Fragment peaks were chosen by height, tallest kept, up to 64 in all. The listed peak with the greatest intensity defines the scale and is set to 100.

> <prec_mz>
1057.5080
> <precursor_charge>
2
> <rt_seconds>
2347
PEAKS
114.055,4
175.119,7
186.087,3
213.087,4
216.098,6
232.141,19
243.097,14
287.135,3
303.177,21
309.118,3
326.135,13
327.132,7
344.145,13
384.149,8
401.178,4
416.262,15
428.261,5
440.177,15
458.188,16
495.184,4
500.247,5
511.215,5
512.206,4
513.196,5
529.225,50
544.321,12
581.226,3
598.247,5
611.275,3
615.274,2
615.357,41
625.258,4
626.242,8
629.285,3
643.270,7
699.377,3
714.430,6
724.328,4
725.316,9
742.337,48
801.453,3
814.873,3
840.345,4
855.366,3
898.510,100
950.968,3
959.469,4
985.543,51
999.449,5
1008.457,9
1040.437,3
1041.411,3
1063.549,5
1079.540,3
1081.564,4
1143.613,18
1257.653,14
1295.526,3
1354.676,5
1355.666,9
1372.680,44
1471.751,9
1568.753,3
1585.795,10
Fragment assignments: 175.119 (y1) | 232.141 (y2) | 303.177 (y3) | 416.262 (y4) | 544.321 (y5) | 615.357 (y6) | 714.430 (y7) | 801.453 (y8) | 898.510 (y9) | 985.543 (y10) | 1143.613 (y12) | 1257.653 (y13) | 1372.680 (y14) | 1471.751 (y15) | 1585.795 (y16) | 114.055 (b1) | 243.097 (b2) | 344.145 (b3) | 458.188 (b4) | 529.225 (b5) | 643.270 (b6) | 742.337 (b7) | 1354.676 (y14-H2O) | 1355.666 (y14-NH3) | 1568.753 (y16-NH3) | 326.135 (b3-H2O) | 440.177 (b4-H2O) | 511.215 (b5-H2O) | 625.258 (b6-H2O) | 626.242 (b6-NH3) | 724.328 (b7-H2O) | 725.316 (b7-NH3) | 840.345 (b8-NH3) | 1040.437 (b10-H2O) | 1041.411 (b10-NH3) | 615.274 (a6) | 186.087 (int. NA) | 216.098 (int. TN) | 287.135 (int. TNA) | 401.178 (int. TNAN)
Possible identities:
- [Acetyl]-AETNANVDNSASPSVAQLAGR 0.99
Chemical formula: C85H140N28O35
Calculated mass: 2113.0036 Da
Precursor mass error: -1.0 ppm
Species: Homo sapiens
Observed mass: 2113.001 Da
Order taken from the database: S10-A11

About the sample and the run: The sample under study is from Homo sapiens. Fragmentation technique: HCD.